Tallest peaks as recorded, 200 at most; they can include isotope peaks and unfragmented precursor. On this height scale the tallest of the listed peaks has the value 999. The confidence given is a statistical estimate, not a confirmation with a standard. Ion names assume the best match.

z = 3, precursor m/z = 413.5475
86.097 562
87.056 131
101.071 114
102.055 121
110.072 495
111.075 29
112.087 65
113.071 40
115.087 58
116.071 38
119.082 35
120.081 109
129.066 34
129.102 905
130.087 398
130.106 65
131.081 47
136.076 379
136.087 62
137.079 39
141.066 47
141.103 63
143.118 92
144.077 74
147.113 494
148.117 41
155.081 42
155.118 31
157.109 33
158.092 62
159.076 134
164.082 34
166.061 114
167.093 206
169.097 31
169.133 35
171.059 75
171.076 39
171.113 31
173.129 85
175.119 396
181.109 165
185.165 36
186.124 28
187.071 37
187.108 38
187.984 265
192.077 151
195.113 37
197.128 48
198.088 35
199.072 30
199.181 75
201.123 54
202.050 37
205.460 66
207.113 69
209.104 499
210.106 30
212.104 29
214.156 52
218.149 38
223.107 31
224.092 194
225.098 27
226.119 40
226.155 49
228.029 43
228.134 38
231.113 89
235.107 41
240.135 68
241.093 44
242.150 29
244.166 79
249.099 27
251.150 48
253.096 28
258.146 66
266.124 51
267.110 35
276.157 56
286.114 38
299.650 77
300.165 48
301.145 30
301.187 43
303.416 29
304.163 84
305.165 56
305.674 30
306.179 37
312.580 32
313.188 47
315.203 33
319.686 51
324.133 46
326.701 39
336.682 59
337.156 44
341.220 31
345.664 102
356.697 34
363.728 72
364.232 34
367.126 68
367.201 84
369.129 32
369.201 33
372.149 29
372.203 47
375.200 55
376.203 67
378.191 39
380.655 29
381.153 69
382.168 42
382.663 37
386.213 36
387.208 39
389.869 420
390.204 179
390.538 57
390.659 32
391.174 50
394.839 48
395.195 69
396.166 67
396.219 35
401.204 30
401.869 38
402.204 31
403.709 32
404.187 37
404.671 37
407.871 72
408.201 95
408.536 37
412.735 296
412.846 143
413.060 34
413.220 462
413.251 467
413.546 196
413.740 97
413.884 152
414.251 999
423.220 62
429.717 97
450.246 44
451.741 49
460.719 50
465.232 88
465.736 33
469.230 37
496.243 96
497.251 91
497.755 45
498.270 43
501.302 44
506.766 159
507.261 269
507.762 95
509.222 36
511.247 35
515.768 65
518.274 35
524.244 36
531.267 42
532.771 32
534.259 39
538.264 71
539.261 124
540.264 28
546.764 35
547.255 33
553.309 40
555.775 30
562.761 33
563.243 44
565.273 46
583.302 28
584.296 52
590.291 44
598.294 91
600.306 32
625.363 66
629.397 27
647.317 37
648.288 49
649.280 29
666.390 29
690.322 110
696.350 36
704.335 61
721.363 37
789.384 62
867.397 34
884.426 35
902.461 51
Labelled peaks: 86.097 (immonium L/I) | 101.071 (immonium Q) | 102.055 (immonium E) | 110.072 (immonium H) | 111.075 (immonium H M+1) | 129.102 (y1-H2O) | 130.087 (y1-NH3) | 130.106 (y1-H2O M+1) | 136.076 (immonium Y) | 137.079 (immonium Y M+1) | 147.113 (y1) | 148.117 (y1 M+1) | 181.109 (a2) | 209.104 (b2) | 210.106 (b2 M+1) | 337.156 (b3) | 341.220 (int. QLV) | 345.664 (y5++) | 367.201 (y3) | 372.203 (b6++) | 381.153 (int. H(+57.02)EG) | 389.869 (y9+++) | 390.204 (y9+++ M+1) | 390.538 (y9+++ M+2) | 395.195 (y6++) | 407.871 (parent-NH3+++) | 408.201 (parent-NH3+++ M+1) | 408.536 (parent-NH3+++ M+2) | 413.546 (parent+++) | 413.884 (parent+++ M+1) | 450.246 (b4) | 451.741 (y7++) | 465.232 (b8++) | 465.736 (b8++ M+1) | 496.243 (y4) | 506.766 (y8-H2O++) | 507.261 (y8-NH3++) | 507.762 (y8-NH3++ M+1) | 515.768 (y8++) | 546.764 (b9++) | 584.296 (y9++) | 690.322 (y5) | 789.384 (y6) | 902.461 (y7)
Interpretation: AHQLVH(+57.02)EGYK
Reliability: 90%
Modified residues: carbamidomethylation on H6
Molecular formula: C55H83N17O16
Precursor error: +0.2 ppm
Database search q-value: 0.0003
Taxon: Homo sapiens
Precursor neutral mass: 1237.621 Da

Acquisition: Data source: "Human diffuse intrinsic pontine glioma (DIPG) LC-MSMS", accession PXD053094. The biological material was derived from Homo sapiens. Experimental condition: material: anti-Flag immunoprecipitate from whole-cell lysate; extract: Flag affinity pull-down, SDS-PAGE gel bands. Enzyme: trypsin. These are HCD spectra acquired on Q Exactive HF.